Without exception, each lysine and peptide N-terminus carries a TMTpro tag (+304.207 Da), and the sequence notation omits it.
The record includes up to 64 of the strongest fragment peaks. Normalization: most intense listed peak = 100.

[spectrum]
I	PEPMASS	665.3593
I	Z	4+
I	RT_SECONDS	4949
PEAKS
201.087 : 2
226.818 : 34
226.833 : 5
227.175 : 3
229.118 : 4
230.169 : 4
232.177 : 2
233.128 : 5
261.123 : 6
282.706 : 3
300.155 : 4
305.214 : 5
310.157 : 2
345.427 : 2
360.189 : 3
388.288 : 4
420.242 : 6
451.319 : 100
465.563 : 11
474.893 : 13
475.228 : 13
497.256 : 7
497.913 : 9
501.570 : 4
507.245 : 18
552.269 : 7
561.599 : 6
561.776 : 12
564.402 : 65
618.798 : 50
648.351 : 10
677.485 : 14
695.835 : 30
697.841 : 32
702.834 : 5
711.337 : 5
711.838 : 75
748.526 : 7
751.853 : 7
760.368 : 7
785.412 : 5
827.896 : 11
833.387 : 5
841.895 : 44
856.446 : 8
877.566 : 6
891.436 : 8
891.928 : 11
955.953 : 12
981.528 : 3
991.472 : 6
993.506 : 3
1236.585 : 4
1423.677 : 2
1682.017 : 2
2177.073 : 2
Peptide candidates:
#1 DLDHAHENWPYVEALLK (99%)
Modified residues: only the fixed ones
Molecular formula: C110[13C]14H186N26[15N]4O34
Theoretical neutral mass: 2657.4099 Da
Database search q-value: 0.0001
Precursor neutral mass: 2657.408 Da
Peak identities:
mz,ion
451.319,y1
711.838,b9++
564.402,y2
618.798,b8++
841.895,b11++
507.245,b10+++
677.485,y3
475.228,b9+++ M+1
474.893,b9+++
561.776,b7++
955.953,b13++
648.351,b3
856.446,b5
891.436,b12++
760.368,b10++
751.853,b10-NH3++
748.526,y4
497.256,b6++
261.123,internal PY
420.242,b1
877.566,y5
561.599,b11+++
991.472,b14++
833.387,b11-NH3++
702.834,b9-H2O++
785.412,b4
233.128,internal PY-CO
305.214,cleaved tag
1236.585,b8
300.155,internal VEA
229.118,internal LD
993.506,b6
282.706,y2++
227.175,internal LL
360.189,internal PYV
201.087,internal EA

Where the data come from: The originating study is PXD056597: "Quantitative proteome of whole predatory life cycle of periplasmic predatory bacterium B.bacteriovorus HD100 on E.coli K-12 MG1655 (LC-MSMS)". The sample was sourced from Bdellovibrio bacteriovorus HD100. Conditions of this sample: strain: HD100 and K-12 MG1655; material: cell pellet; genotype: wild type; medium: Ca/HEPES buffer. The peptides result from digestion with trypsin. The mass spectrometer was Orbitrap Fusion Lumos.